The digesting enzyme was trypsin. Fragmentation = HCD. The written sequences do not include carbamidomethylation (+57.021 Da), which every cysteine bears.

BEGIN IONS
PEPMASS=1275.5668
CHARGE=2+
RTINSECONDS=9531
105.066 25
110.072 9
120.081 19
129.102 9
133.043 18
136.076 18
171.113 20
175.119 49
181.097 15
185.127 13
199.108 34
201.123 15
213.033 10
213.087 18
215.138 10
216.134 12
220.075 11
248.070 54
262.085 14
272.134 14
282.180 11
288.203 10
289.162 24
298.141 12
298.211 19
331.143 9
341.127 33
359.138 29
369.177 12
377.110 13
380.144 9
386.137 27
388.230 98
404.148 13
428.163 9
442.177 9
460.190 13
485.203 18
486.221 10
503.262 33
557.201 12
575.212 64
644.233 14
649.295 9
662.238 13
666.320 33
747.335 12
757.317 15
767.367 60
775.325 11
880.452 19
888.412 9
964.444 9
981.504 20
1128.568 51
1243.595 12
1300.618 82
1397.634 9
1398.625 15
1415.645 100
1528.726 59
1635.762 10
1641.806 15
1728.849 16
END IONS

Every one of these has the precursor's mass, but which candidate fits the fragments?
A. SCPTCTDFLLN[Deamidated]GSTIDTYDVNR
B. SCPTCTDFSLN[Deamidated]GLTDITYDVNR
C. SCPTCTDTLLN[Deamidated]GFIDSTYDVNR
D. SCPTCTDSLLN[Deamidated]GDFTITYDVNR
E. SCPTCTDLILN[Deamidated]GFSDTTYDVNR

Result: D, SCPTCTDSLLN[Deamidated]GDFTITYDVNR. Matched b and y fragment ions: 8 for A, 9 for B, 8 for C, 16 for D and 8 for E.

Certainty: 99%
Peak identities: 1415.65 y12 | 388.23 y3 | 1300.62 y11 | 575.21 internal-PTCTD | 767.37 y6 | 1528.73 y13 | 248.07 b2 | 1128.57 y9 | 175.12 y1 | 199.11 internal-PT | 341.13 internal-CPT-H2O | 666.32 y5 | 503.26 y4 | 359.14 internal-CPT | 289.16 y2 | 171.11 internal-PT-CO | 981.50 y8 | 120.08 imm F | 880.45 y7 | 133.04 imm C(cam) | 136.08 imm Y | 1728.85 y15 | 1641.81 y14 | 181.10 internal-PT-H2O | 1398.63 y12-NH3 | 201.12 internal-SL | 272.13 y2-NH3 | 262.09 internal-TC | 377.11 internal-CTD | 1243.60 y10 | 220.08 a2 | 215.14 internal-TI | 380.14 internal-TYD | 428.16 b4-H2O | 964.44 y17-NH3²⁺ | 1397.63 y12-H2O | 649.30 y5-NH3